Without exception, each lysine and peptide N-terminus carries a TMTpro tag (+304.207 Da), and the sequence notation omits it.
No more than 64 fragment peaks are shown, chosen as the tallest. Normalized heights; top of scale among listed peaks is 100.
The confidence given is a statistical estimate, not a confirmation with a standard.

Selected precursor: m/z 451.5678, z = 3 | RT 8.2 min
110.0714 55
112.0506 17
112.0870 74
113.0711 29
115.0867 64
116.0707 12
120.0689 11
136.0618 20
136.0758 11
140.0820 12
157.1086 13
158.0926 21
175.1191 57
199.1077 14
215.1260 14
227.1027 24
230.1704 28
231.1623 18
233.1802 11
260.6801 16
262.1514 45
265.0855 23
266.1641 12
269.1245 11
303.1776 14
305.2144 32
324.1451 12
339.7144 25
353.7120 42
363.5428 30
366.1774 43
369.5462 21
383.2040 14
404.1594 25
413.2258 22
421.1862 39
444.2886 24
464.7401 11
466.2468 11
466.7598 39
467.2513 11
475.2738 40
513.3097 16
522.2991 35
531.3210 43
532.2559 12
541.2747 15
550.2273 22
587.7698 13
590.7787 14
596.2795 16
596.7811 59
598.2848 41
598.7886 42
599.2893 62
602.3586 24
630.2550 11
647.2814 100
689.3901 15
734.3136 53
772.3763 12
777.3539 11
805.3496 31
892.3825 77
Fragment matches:
265.0855 → y2
421.1862 → y3
550.2273 → y4
647.2814 → y5
324.1451 → y5^2
734.3136 → y6
805.3496 → y7
892.3825 → y8
231.1623 → b1^2
353.7120 → b4^2
466.7598 → b6^2
404.1594 → y3-NH3
630.2550 → y5-NH3
531.3210 → b2-NH3
266.1641 → b2-NH3^2
602.3586 → b3-NH3
689.3901 → b4-NH3
383.2040 → internal PER
112.0870 → immonium R-NH3
305.2144 → tag ion
Peptide call: RSASPERMD
Confidence: high, 99%
Next best: none
Modifications: only the fixed ones; Precursor mass error: -1.7 ppm; Backbone bonds with an ion: 7 of 8; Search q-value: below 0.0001; From protein: Serine/arginine-rich splicing factor 7 (SRSF7, Q16629); Residues: 230-238; Organism: Homo sapiens; Stretches of unproven order: M8-D9

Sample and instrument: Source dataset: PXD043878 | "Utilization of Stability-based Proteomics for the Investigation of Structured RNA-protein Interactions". Origin (species): Homo sapiens. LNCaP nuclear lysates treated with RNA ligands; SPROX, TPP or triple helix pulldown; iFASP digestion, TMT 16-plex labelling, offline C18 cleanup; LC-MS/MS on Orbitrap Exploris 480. Conditions of this sample: strain: LNCaP; material: nuclear lysate. The protease here was trypsin. The mass spectrometer used was Orbitrap Exploris 480, with HCD as the fragmentation method.